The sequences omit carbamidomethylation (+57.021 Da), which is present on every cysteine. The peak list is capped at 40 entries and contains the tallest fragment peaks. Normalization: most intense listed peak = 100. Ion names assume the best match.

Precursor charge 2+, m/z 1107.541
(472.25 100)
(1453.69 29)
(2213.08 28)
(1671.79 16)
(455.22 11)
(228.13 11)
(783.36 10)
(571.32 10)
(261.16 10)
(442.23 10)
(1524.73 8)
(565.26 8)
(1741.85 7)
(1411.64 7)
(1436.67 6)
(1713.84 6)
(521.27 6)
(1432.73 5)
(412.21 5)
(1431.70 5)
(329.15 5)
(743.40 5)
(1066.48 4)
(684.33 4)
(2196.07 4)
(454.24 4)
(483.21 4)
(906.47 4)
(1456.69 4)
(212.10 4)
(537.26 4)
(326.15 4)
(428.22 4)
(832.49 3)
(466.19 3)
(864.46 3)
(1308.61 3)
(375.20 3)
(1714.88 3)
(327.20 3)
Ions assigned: 212.10 (int. PN), 228.13 (b2), 261.16 (y2), 326.15 (int. PNN), 327.20 (b3), 375.20 (y3), 454.24 (y4-H2O), 455.22 (y4-NH3), 466.19 (b4), 472.25 (y4), 537.26 (a5), 565.26 (b5), 571.32 (y5), 743.40 (y7), 783.36 (b7), 906.47 (y8), 1066.48 (b10), 1308.61 (b12), 1431.70 (y13)
Suggested sequence: INVDVFAPGEEIYATVPNNK with an aluminium ion in place of three protons (+23.958 Da) (unlocalised) (prob. 90%)

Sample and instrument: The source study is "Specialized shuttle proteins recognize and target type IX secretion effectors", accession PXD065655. The sample under study is from Flavobacterium johnsoniae. Sample details: strain: CJ1827 (streptomycin-resistant derivative of ATCC 17061); material: cell lysate; medium: Casitone Yeast Extract (CYE); extract: anti-GFP co-immunoprecipitation after DSSO cross-linking. Digestion was done with trypsin. The instrument was Q Exactive Plus. Multiply charged fragments may be listed at their singly charged m/z, since the data were charge-deconvoluted.